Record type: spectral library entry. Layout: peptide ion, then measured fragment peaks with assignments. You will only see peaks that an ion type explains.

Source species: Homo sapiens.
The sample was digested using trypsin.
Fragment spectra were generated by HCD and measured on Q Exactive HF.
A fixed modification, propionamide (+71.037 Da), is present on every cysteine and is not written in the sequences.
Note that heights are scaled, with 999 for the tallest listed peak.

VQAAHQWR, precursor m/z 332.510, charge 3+
72.081 999 imm V
84.045 54 imm Q-NH3
101.071 35 imm Q
110.071 236 imm H
112.087 31 imm R-NH3
158.092 36 y1-NH3
175.118 207 y1
181.108 22 int(AH-CO)
209.102 36 int(AH)
211.107 35 b2-NH3
228.133 23 b2
266.123 26 int(HQ)
280.139 18 int(AAH)
313.660 233 y4^2
349.177 59 y5^2
361.195 104 y2
384.696 49 y6^2
408.197 17 int(QAAH)
440.214 159 y7-NH3^2
489.254 155 y3
626.311 60 y4
697.348 45 y5
Probability: 99%